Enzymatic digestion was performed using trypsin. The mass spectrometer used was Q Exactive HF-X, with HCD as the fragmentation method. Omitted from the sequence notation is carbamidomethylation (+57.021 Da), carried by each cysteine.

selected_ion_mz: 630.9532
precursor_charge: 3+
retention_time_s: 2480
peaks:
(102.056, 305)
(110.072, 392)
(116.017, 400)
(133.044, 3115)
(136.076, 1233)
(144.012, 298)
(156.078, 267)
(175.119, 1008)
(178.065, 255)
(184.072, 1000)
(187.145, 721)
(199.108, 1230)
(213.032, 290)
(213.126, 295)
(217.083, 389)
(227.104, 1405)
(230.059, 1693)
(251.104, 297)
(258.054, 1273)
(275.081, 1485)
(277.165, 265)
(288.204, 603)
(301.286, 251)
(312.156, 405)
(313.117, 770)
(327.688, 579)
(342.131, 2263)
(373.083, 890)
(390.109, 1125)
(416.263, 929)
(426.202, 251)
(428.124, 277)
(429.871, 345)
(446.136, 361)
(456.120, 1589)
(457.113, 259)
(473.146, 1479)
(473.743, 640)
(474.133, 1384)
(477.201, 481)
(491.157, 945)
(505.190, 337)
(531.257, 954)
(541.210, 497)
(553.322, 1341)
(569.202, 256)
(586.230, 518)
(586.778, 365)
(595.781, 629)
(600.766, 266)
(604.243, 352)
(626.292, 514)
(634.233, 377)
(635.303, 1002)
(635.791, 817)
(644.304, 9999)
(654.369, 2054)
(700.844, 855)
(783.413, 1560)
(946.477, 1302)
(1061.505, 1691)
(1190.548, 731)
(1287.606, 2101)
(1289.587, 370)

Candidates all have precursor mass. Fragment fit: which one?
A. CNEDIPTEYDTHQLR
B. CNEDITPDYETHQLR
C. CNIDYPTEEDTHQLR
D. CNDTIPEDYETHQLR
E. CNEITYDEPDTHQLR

Option: D; peptide: CNDTIPEDYETHQLR.

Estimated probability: 99%
Annotation:
- 644.304: y10^2
- 133.044: a1
- 342.131: PED internal
- 1287.606: y10
- 654.369: y5
- 1061.505: y8
- 783.413: y6
- 275.081: b2
- 473.146: b4-H2O
- 227.104: PE internal
- 474.133: b4-NH3
- 553.322: y4
- 946.477: y7
- 258.054: b2-NH3
- 136.076: Y immonium
- 199.108: PE-CO internal
- 390.109: b3
- 175.119: y1
- 635.303: y10-H2O^2
- 531.257: y8^2
- 491.157: b4
- 416.263: y3
- 373.083: b3-NH3
- 700.844: y11^2
- 635.791: y10-NH3^2
- 1190.548: y9
- 473.743: y7^2
- 595.781: y9^2
- 288.204: y2
- 327.688: y5^2
- 586.230: b5-H2O
- 110.072: H immonium
- 217.083: DT internal
- 634.233: PEDYE internal
- 586.778: y9-H2O^2
- 604.243: b5
- 102.056: E immonium
- 277.165: y4^2